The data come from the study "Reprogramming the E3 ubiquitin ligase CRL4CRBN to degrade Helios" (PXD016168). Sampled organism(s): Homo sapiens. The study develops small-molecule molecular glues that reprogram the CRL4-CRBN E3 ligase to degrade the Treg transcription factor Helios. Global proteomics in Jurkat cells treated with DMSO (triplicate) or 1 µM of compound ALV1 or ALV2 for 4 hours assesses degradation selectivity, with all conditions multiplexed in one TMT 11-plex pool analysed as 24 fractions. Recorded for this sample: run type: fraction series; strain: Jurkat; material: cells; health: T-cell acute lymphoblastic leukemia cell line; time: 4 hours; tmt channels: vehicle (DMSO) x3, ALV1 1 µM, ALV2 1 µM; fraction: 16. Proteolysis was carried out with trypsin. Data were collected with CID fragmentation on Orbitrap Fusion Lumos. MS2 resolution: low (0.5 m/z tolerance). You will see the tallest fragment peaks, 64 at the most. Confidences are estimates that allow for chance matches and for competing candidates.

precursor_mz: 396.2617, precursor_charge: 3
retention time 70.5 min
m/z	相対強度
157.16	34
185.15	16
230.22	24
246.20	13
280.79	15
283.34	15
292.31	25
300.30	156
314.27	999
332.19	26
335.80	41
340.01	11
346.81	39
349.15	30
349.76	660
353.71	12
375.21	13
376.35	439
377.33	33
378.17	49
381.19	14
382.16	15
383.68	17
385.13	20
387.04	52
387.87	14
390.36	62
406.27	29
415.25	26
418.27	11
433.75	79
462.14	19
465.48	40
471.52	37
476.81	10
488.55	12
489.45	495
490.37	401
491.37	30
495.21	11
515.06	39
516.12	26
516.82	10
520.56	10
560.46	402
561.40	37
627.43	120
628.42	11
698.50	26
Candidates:
1. (tmt)-RSPGAIK(tmt) (70%)
Assigned peaks:
300.30  y4-H2O++
314.27  b4++
349.76  b5++
376.35  y1
377.33  y1 isotope
406.27  b6++
489.45  y2
560.46  y3
561.40  y3 isotope
627.43  b4
628.42  b4 isotope
698.50  b5